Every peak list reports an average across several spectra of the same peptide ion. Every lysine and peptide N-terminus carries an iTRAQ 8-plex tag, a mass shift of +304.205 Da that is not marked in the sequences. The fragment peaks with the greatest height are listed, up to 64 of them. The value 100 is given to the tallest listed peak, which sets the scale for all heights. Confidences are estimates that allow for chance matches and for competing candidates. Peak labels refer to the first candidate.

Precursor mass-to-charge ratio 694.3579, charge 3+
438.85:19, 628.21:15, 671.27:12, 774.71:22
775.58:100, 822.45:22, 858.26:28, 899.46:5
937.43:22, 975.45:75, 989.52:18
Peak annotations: 438.85: b_5++, 822.45: y_7, 858.26: b_5-H2O or b_13-NH3++, 975.45: b_6
Proposed peptides:
1. DDVELVAVNDPFITTE | about even

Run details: The biological material was derived from Arabidopsis thaliana. Fragmentation | CID. The fragment scans are low resolution (about ±0.5 m/z).